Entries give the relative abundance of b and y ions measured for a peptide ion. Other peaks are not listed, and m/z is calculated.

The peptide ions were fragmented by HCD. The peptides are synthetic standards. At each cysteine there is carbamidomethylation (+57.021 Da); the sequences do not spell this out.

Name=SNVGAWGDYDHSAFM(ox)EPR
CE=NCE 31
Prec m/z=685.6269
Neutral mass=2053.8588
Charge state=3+
n  m/z  rel. int.  ion
1  175.119  70  y1
2  202.082  999  b2
3  272.172  420  y2
4  301.151  90  b3
5  358.172  40  b4
6  401.214  60  y3
7  429.209  30  b5
8  495.727  70  y8(2+)
9  548.250  40  y4
10  553.240  30  y9(2+)
11  615.289  10  b6
12  634.772  70  y10(2+)
13  692.285  50  y11(2+)
14  695.318  70  y5
15  720.796  260  y12(2+)
16  766.355  70  y6
17  813.836  270  y13(2+)
18  849.354  100  y14(2+)
19  853.387  150  y7
20  877.865  380  y15(2+)
21  927.399  100  y16(2+)
22  990.446  100  y8
23  1105.473  50  y9
24  1268.536  30  y10
25  1440.585  40  y12
$$$$

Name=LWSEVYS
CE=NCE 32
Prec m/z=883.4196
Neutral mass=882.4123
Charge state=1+
n  m/z  rel. int.  ion
1  269.113  280  y2
2  300.171  999  b2
3  368.182  30  y3
4  387.203  340  b3
5  516.245  350  b4
6  615.314  180  b5
7  778.377  40  b6
$$$$

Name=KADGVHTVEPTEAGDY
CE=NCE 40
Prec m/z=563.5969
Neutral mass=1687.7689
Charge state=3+
n  m/z  rel. int.  ion
1  182.081  999  y1
2  200.139  20  b2
3  297.108  190  y2
4  304.661  60  b6(2+)
5  315.166  40  b3
6  354.130  10  y3
7  355.185  130  b7(2+)
8  404.719  70  b8(2+)
9  469.241  290  b9(2+)
10  471.256  70  b5
11  517.767  80  b10(2+)
12  568.291  60  b11(2+)
13  608.315  100  b6
14  632.812  40  b12(2+)
15  709.363  80  b7
16  808.431  130  b8
17  937.474  260  b9
18  1135.574  10  b11
$$$$

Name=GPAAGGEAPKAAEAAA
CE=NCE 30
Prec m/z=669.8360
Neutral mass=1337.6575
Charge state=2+
n  m/z  rel. int.  ion
1  155.081  609  b2
2  161.092  400  y2
3  226.119  999  b3
4  232.129  80  y3
5  297.156  669  b4
6  354.177  170  b5
7  411.199  110  b6
8  454.235  60  b11(2+)
9  489.754  60  b12(2+)
10  554.275  350  b13(2+)
11  589.794  410  b14(2+)
12  611.278  430  b8
13  625.312  280  b15(2+)
14  641.325  90  y15(2+)
15  708.331  50  b9
16  728.394  519  y8
17  799.431  280  y9
18  836.426  60  b10
19  907.463  130  b11
20  928.473  70  y10
21  985.495  250  y11
22  1042.516  839  y12
23  1107.543  200  b13
24  1113.553  350  y13
25  1178.580  240  b14
26  1184.591  220  y14
$$$$

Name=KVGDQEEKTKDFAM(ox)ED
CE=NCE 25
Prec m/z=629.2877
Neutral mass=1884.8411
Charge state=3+
n  m/z  rel. int.  ion
1  134.045  91  y1
2  228.171  45  b2
3  263.087  204  y2
4  400.219  102  b4
5  410.123  148  y3
6  457.733  45  b8(2+)
7  481.160  45  y4
8  508.256  45  b9(2+)
9  572.304  91  b10(2+)
10  615.271  250  y10(2+)
11  628.228  68  y5
12  629.817  999  b11(2+)
13  657.320  159  b6
14  703.352  91  b12(2+)
15  738.870  329  b13(2+)
16  743.822  79  y12(2+)
17  786.363  68  b7
18  812.388  715  b14(2+)
19  829.846  454  y14(2+)
20  876.909  102  b15(2+)
21  879.380  590  y15(2+)
22  972.398  91  y8
$$$$